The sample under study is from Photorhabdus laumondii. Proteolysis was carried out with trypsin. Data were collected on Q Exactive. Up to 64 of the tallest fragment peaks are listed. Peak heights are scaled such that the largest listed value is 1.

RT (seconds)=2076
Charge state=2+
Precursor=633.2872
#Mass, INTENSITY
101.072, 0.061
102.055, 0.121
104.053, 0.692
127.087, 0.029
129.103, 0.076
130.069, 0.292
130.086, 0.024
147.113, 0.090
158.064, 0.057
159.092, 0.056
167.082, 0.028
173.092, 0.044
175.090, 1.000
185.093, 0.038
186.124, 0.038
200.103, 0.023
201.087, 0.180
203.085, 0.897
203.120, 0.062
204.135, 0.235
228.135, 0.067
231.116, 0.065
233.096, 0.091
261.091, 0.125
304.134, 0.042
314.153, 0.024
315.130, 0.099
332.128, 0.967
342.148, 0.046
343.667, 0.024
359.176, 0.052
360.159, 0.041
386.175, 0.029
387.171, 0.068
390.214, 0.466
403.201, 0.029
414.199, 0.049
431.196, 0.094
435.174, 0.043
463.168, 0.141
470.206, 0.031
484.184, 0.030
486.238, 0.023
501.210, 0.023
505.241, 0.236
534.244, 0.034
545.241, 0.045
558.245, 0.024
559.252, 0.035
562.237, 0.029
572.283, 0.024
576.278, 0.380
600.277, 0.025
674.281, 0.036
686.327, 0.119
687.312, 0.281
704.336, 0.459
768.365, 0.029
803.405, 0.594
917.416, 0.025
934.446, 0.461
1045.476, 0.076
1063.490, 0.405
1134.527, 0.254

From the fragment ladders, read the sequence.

The precursor at m/z 633.2872 with charge 2+ has a neutral mass of 1264.560 Da.

Reading the y ions from the C-terminus, with water plus a proton (19.018) as the start:
y1 147.113: +128.095 = K
y2 204.135: +57.022 = G
y3 390.214: +186.079 = W
y4 505.241: +115.027 = D
y5 576.278: +71.037 = A
y6 704.336: +128.058 = Q
y7 803.405: +99.069 = V
y8 934.446: +131.041 = M
y9 1063.490: +129.044 = E
y10 1134.527: +71.037 = A
From the end of the y ladder to the whole peptide (MH+): 131.04 = M

Reading the b ions from the N-terminus, with a proton (1.007) as the start:
b2 203.085: +202.078 = a gap, perhaps A + M, or D + S, or T + T
b3 332.128: +129.043 = E
b4 463.168: +131.040 = M
b5 562.237: +99.069 = V

The matching peptide is MAEMVQADWGK; 1264.558 Da is its calculated mass.

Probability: 0.99
Marked peaks: immonium Q (101.072) | immonium E (102.055) | immonium M (104.053) | y1-H2O (129.103) | y1-NH3 (130.086) | y1 (147.113) | immonium W (159.092) | internal AE-CO (173.092) | a2 (175.090) | y2-H2O (186.124) | internal QA (200.103) | internal AE (201.087) | b2 (203.085) | internal MV-CO (203.120) | y2 (204.135) | internal VQ (228.135) | internal MV (231.116) | internal EM-CO (233.096) | internal EM (261.091) | a3 (304.134) | internal QAD (315.130) | b3 (332.128) | internal EMV-H2O (342.148) | y6-H2O++ (343.667) | internal MVQ (359.176) | internal EMV (360.159) | y3 (390.214) | internal VQAD (414.199) | internal AEMV (431.196) | a4 (435.174) | b4 (463.168) | internal QADW (501.210) | y4 (505.241) | a5 (534.244) | y5-NH3 (559.252) | b5 (562.237) | y5 (576.278) | y6-H2O (686.327) | y6-NH3 (687.312) | y6 (704.336) | y7 (803.405) | y8-NH3 (917.416) | y8 (934.446) | y9-H2O (1045.476) | y9 (1063.490) | y10 (1134.527)